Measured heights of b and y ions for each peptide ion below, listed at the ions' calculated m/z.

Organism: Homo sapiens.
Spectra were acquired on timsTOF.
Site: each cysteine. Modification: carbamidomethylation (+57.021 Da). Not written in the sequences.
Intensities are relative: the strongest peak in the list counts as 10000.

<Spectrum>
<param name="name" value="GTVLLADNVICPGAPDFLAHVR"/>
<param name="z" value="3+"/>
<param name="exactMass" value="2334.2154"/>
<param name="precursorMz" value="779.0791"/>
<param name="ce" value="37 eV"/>
<m_z>258.145 274.187 371.229 371.722 411.246 477.761 482.283 484.313 513.280 555.350 590.317 595.367 670.332 670.377 726.874 742.436 776.409 784.420 833.430 857.463 883.488 890.944 926.462 954.516 983.004 996.572 1025.553 1031.525 1039.546 1082.574 1089.080 1156.603 1179.627 1339.658 1381.714 1452.742</m_z>
<rel>3069 857 10000 1639 1925 4165 2135 5986 1414 2301 6211 2271 2676 827 1068 2256 2135 2406 1504 2316 1414 2722 7412 7231 6348 3279 3008 3008 3052 2827 1113 406 8618 1835 1008 587</rel>
<annotation>"b3" "y2" "b4" "y6²⁺" "y3" "y8²⁺" "y4" "b5" "y9²⁺" "b6" "y11²⁺" "y5" "y12²⁺" "b7" "y13²⁺" "y6" "y14²⁺" "b8" "y15²⁺" "y7" "b9" "y16²⁺" "y17²⁺" "y8" "y18²⁺" "b10" "y9" "b20²⁺" "y19²⁺" "y10" "y20²⁺" "b11" "y11" "y12" "b14" "y13"</annotation>
</Spectrum>

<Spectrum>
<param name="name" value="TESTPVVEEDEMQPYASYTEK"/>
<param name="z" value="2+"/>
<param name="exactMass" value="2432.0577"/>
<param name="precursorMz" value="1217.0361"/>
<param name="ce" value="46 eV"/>
<m_z>377.203 540.266 615.298 627.298 698.336 714.367 843.409 861.399 958.452 972.452 1086.510 1087.479 1217.551 1347.562</m_z>
<rel>6943 3635 4712 5122 4133 5703 5205 3635 4463 3801 5454 5371 10000 6528</rel>
<annotation>"y3" "y4" "b6" "y5" "y6" "b7" "b8" "y7" "y8" "b9" "y9" "b10" "y10" "b12"</annotation>
</Spectrum>

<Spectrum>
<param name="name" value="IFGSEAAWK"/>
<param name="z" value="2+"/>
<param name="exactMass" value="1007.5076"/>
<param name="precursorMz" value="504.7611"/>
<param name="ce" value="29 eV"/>
<m_z>261.160 333.192 404.229 405.213 475.266 604.309 605.293 691.341 748.362 862.409 895.431</m_z>
<rel>859 503 1328 608 1978 447 293 1377 10000 378 5107</rel>
<annotation>"b2" "y2" "y3" "b4" "y4" "y5" "b6" "y6" "y7" "b8" "y8"</annotation>
</Spectrum>

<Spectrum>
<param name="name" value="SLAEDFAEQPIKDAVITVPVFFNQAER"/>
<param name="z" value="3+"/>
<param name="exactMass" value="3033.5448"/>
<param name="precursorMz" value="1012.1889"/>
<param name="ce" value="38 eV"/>
<m_z>304.162 375.199 401.203 456.222 503.257 516.230 554.283 603.817 617.300 654.341 663.298 710.883 722.851 734.336 758.370 764.369 807.904 863.378 864.446 911.437 914.970 917.497 964.504 991.437 1010.505 1013.031 1022.565 1107.558 1151.115 1201.573 1206.627 1266.655 1307.674 1330.684 1420.758 1515.733 1519.827 1614.801</m_z>
<rel>684 1092 1237 1368 1158 961 6289 1316 1092 1514 1184 763 921 632 2302 1514 3975 553 2053 540 1803 1448 1855 1829 487 1053 1355 10000 737 1619 1763 934 421 789 513 934 474 724</rel>
<annotation>"y2" "y3" "b4" "y7²⁺" "y4" "b5" "y9²⁺" "y10²⁺" "y5" "y11²⁺" "b6" "y12²⁺" "b13²⁺" "b7" "b14²⁺" "y6" "b15²⁺" "b8" "b16²⁺" "y7" "b17²⁺" "y16²⁺" "b18²⁺" "b9" "y8" "b19²⁺" "y18²⁺" "y9" "y20²⁺" "b11" "y10" "b23²⁺" "y11" "b24²⁺" "y12" "b14" "y13" "b15"</annotation>
</Spectrum>

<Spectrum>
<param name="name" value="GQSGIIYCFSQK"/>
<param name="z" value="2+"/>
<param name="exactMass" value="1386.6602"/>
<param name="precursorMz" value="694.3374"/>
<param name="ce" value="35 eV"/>
<m_z>273.119 330.141 362.203 443.225 509.272 556.309 669.302 719.372 832.366 879.403 945.450 1058.534 1113.503 1115.555 1202.587</m_z>
<rel>1903 2576 1252 2228 2969 1880 1833 557 10000 1299 7310 2551 975 1647 1160</rel>
<annotation>"b3" "b4" "y3" "b5" "y4" "b6" "y5" "b7" "y6" "b8" "y7" "y8" "b10" "y9" "y10"</annotation>
</Spectrum>

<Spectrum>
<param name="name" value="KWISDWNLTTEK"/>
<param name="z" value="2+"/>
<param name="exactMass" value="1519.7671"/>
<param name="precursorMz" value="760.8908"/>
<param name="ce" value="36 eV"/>
<m_z>276.155 315.182 377.203 428.266 478.251 515.298 591.335 705.378 891.457 930.447 1043.531 1093.516 1206.600 1392.679</m_z>
<rel>6001 7334 8296 4666 10000 9775 2148 3926 2593 3555 6665 3110 6816 3110</rel>
<annotation>"y2" "b2" "y3" "b3" "y4" "b4" "y5" "y6" "y7" "b7" "b8" "y9" "y10" "y11"</annotation>
</Spectrum>

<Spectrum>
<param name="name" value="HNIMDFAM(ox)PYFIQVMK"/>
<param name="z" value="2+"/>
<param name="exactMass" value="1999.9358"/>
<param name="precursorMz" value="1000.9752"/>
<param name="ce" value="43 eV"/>
<m_z>252.109 278.153 365.193 505.280 611.261 618.364 765.433 829.366 928.496 976.402 1025.549</m_z>
<rel>9517 7905 4517 10000 2419 2822 2903 8467 2983 3872 5161</rel>
<annotation>"b2" "y2" "b3" "y4" "b5" "y5" "y6" "b7" "y7" "b8" "y8"</annotation>
</Spectrum>